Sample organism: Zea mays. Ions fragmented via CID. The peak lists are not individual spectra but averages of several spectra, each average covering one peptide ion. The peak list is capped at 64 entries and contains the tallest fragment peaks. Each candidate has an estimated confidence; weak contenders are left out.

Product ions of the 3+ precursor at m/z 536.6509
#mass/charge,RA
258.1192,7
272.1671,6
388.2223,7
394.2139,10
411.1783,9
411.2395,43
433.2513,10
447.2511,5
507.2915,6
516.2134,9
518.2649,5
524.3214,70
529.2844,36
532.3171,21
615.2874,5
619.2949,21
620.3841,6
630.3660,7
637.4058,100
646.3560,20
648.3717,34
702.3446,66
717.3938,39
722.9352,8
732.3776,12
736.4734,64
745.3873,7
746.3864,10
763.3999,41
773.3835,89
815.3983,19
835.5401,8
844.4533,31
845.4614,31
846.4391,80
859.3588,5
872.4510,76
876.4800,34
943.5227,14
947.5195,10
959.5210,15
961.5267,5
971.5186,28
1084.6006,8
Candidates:
* YLRPGDAVVLLHVR, probability 0.99
Modified residues: none | Calculated monoisotopic mass: 1606.9307 Da | Intensity explained: 59% | Backbone bonds with an ion: 8 of 13 | Order not shown by the fragments: L2-R3, P4-D6, H12-R14
Fragment matches:
394.2139 y3-NH3
411.2395 y3
433.2513 b3
507.2915 y4-NH3
524.3214 y4
620.3841 y5-NH3
637.4058 y5
702.3446 b6
722.9352 y13^2
736.4734 y6
745.3873 a7
773.3835 b7
835.5401 y7
844.4533 a8
845.4614 a8 13C
872.4510 b8
943.5227 a9
971.5186 b9
1084.6006 b10